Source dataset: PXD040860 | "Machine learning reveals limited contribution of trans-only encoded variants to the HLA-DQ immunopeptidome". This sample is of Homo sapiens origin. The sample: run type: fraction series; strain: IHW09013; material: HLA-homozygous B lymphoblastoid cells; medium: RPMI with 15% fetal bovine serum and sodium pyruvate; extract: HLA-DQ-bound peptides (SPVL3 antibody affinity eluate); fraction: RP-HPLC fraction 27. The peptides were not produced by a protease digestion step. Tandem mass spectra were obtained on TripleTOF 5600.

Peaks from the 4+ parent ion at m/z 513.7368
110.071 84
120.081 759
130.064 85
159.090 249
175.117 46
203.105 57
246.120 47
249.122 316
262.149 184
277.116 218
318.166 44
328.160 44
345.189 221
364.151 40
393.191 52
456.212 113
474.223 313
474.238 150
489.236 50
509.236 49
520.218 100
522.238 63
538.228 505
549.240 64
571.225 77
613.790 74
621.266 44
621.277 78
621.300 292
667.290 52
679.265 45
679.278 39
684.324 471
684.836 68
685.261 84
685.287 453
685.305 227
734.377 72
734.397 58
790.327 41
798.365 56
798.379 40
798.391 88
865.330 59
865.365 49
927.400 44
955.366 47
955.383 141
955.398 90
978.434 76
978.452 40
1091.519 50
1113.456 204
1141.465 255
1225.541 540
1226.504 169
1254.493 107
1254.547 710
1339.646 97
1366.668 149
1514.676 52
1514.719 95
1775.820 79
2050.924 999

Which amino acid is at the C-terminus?
Arginine (R).

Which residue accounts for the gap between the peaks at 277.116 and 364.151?
The gap amounts to 87.035; the matching residue is serine (S) at residue mass 87.032.

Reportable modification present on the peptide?
Yes, as follows: oxidation on M13.

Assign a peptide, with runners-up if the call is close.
{"FESWMHHWLLFEM[Oxidation]SR": "99%"}

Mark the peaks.
110.07 [imm H], 120.08 [imm F], 159.09 [imm W], 175.12 [y1], 249.12 [a2], 262.15 [y2], 277.12 [b2], 345.19 [y3-CH4SO], 364.15 [b3], 474.22 [y4-CH4SO], 509.24 [precursor-H2O^4], 520.22 [y4-H2O], 538.23 [y4], 571.23 [b8^2], 621.30 [y5-CH4SO], 667.29 [y5-H2O], 684.32 [b10^2], 684.84 [b10^2 isotope], 685.31 [y5], 734.38 [y6-CH4SO], 798.38 [y6], 927.40 [a7], 955.38 [b7], 1113.46 [a8], 1141.47 [b8], 1254.55 [b9], 1514.72 [b11], 1775.82 [y13]

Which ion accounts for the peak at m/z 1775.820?
The identity of the m/z 1775.820 peak is y13: the last 13 residues (SWMHHWLLFEMSR), charge 1+.